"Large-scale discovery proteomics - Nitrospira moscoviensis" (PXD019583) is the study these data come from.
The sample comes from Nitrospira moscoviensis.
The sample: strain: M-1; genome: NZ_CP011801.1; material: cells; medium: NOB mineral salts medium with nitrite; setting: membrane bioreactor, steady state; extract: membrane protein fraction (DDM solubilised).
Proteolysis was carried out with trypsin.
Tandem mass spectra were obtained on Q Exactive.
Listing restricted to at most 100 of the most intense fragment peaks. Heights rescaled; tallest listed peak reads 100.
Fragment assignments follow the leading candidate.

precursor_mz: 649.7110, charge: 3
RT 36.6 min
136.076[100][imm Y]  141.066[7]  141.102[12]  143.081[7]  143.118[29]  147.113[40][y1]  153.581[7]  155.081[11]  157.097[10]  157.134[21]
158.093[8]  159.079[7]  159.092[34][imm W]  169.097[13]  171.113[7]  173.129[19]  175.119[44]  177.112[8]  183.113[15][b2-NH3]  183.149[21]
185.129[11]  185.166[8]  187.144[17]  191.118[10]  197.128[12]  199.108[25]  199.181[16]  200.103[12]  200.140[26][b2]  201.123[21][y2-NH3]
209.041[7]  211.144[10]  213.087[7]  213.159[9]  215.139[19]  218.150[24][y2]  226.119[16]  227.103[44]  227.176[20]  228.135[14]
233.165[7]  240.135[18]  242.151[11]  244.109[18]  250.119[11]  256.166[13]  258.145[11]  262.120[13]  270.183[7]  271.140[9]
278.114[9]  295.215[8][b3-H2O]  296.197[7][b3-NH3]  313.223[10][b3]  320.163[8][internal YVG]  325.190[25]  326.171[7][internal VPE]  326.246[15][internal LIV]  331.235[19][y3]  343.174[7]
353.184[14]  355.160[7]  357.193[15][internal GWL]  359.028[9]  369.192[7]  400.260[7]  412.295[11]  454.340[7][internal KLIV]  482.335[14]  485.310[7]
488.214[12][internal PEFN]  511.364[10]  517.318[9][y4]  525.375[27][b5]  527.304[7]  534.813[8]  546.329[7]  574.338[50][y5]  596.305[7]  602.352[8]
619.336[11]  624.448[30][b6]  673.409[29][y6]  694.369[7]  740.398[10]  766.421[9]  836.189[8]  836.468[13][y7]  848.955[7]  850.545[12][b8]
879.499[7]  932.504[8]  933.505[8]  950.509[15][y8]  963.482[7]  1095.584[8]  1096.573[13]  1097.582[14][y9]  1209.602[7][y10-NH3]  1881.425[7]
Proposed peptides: {"AKLIVVPEFNYVGWLAK": "99%"}
Theoretical neutral mass: 1946.1030 Da
Share of listed intensity explained: 40%
Cleavages seen: 13 of 16
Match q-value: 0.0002
Measured neutral mass: 1946.111 Da
Order not fixed by the main ion series: A1-K2, I4-V5, P7-E8